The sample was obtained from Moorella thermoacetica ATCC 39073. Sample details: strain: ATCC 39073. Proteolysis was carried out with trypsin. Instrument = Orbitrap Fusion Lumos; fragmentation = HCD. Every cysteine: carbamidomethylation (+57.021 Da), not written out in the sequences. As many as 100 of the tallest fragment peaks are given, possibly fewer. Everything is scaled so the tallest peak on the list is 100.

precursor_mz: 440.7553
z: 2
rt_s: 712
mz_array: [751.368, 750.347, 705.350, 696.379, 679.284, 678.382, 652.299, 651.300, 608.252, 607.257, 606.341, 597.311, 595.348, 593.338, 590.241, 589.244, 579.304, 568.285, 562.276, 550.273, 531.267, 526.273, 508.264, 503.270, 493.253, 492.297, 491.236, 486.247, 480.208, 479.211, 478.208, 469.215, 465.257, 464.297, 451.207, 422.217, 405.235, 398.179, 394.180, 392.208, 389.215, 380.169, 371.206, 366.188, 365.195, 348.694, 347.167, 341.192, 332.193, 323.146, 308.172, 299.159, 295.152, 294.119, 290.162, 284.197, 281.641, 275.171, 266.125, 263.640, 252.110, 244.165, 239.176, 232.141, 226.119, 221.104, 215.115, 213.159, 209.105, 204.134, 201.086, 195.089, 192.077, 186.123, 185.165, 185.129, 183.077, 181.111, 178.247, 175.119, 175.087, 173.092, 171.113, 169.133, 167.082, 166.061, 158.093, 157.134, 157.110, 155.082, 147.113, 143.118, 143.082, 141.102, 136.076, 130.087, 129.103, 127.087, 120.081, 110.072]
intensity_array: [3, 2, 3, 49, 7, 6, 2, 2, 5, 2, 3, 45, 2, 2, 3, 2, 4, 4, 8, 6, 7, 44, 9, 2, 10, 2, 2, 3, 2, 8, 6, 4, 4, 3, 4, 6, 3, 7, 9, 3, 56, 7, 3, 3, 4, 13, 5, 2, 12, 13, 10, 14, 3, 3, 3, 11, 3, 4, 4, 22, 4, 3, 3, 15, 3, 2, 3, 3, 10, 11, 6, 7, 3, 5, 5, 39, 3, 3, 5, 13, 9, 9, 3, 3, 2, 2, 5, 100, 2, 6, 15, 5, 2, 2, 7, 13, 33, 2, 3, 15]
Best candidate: AIVAHGGAGK, 0.99
Chemical formula: C38H65N13O11 | Calculated monoisotopic mass: 879.4926 Da | Precursor error: +3.9 ppm | Explained intensity: 66% | Cleavages seen: 9 of 9 | Precursor neutral mass: 879.496 Da | Termini: one end was not made by the enzyme | Order taken from the database: none
Ions assigned:
- H immonium, 110.072
- y1-H2O, 129.103
- y1-NH3, 130.087
- internal VA-CO, 143.118
- y1, 147.113
- a2, 157.134
- internal VA, 171.113
- b2, 185.129
- internal IV-CO, 185.165
- y2-H2O, 186.123
- internal HG, 195.089
- y2, 204.134
- internal AH, 209.105
- internal IV, 213.159
- internal HGG, 252.110
- y6++, 263.640
- internal AHG, 266.125
- y3, 275.171
- b3, 284.197
- y7++, 299.159
- internal VAH, 308.172
- internal AHGG, 323.146
- y4, 332.193
- y8++, 348.694
- internal VAHG, 365.195
- y5, 389.215
- y9++, 405.235
- a5, 464.297
- b5, 492.297
- y6, 526.273
- y7, 597.311
- b7, 606.341
- y8, 696.379